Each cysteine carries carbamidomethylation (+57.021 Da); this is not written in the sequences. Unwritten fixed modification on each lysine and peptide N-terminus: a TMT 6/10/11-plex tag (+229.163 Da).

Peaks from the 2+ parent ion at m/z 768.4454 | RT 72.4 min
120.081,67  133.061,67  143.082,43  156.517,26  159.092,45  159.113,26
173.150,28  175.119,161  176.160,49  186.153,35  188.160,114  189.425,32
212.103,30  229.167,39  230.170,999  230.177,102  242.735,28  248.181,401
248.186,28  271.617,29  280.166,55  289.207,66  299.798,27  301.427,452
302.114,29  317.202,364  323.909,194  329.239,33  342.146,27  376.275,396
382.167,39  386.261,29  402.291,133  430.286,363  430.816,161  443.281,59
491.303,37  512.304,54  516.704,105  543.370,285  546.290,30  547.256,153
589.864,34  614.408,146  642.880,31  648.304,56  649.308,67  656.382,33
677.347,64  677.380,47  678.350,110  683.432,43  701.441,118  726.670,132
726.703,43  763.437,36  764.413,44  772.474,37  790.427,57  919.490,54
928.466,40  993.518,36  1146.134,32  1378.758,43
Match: SILASASWDK
Conf.: 0.99
Calculated mass: 1534.8761 Da; Bonds covered: 9 of 9; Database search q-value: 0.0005; Protein: Periodic tryptophan protein 2 homolog (Pwp2, Q8BU03)
Marked peaks: whole tag (230.170), y1 (376.275), b1 (317.202), b2 (430.286), b3 (543.370), b4 (614.408), a2 (402.291), b5 (701.441), a1 (289.207), y3 (677.380), immonium W (159.092), y4 (764.413), b5-H2O (683.432), b6 (772.474), y2 (491.303), y7 (993.518)

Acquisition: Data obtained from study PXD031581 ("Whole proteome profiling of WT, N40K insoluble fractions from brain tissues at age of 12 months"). Derived from Mus musculus. Recorded for this sample: run type: fraction series; material: hippocampus; time: 12 months of age; extract: RIPA-insoluble fraction (8 M urea, 2% SDS); tmt mix: wild type and N40K transgenic; fraction: 29. The proteins were cleaved with trypsin. Fragmentation was carried out by HCD, with Q Exactive HF as the instrument.